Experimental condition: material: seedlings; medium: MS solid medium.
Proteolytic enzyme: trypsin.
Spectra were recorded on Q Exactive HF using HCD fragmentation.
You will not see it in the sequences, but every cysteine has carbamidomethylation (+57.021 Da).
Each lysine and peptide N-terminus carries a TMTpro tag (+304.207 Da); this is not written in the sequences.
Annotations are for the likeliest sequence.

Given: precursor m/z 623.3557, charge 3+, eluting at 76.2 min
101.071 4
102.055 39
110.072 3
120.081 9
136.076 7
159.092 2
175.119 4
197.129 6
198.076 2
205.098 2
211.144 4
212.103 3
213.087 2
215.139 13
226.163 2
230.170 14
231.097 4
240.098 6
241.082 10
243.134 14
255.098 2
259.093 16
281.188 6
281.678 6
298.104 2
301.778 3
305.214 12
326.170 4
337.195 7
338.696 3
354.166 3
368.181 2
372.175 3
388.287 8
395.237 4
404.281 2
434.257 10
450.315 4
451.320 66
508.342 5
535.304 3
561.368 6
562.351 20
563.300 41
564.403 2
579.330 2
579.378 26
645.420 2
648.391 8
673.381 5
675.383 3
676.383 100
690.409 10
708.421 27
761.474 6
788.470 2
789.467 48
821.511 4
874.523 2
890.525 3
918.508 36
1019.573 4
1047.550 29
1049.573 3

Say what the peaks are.
451.32 (y_1) | 226.16 (y_1++) | 579.38 (y_2) | 708.42 (y_3) | 821.51 (y_4) | 434.26 (b_1) | 563.30 (b_2) | 676.38 (b_3) | 789.47 (b_4) | 918.51 (b_5) | 1047.55 (b_6) | 561.37 (y_2-H2O) | 562.35 (y_2-NH3) | 281.68 (y_2-NH3++) | 690.41 (y_3-H2O) | 535.30 (a_2) | 648.39 (a_3) | 761.47 (a_4) | 215.14 (internal-EL-CO) | 231.10 (internal-EE-CO) | 241.08 (internal-EE-H2O) | 243.13 (internal-EL) | 259.09 (internal-EE) | 354.17 (internal-IEE-H2O) | 372.18 (internal-IEE) | 101.07 (imm. Q) | 102.06 (imm. E) | 305.21 (tag ion)

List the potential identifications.
EELIEEIEQK (secure)

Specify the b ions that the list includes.
b1, b2, b3, b4, b5 and b6.